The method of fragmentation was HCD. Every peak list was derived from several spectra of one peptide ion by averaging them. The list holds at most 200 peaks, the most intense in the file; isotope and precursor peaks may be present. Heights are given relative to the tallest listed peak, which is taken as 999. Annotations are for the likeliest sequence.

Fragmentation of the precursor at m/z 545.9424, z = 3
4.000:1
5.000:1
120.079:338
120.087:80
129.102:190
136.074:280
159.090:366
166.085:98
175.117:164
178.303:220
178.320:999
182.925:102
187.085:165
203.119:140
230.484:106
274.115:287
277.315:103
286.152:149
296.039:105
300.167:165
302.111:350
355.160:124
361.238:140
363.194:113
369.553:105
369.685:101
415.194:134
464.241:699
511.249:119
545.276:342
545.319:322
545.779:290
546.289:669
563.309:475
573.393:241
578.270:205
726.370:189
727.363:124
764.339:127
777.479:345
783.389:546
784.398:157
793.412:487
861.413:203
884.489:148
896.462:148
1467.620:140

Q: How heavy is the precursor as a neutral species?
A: 1634.805 Da, found by subtracting 1.00728 from the m/z and multiplying the difference by 3.

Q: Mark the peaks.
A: 175.117 (y1); 363.194 (y3); 464.241 (y4); 563.309 (y5); 726.370 (y6); 783.389 (y7); 302.111 (b2); 415.194 (b3); 274.115 (a2); 300.167 (internal-WL); 136.074 (imm. Y); 159.090 (imm. W); 727.363 (y6 isotope); 784.398 (y7 isotope)

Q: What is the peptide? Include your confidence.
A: DWLNPNLGYVTTSR [secure]

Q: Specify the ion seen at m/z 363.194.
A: At m/z 363.194 the ion is y3, which denotes the last 3 residues (TSR), charge 1+.

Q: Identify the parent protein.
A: GTP pyrophosphokinase (relA, P0AG20), residues 474 to 487.

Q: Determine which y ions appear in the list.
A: y1, y3, y4, y5, y6 and y7.

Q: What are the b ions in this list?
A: b2 and b3.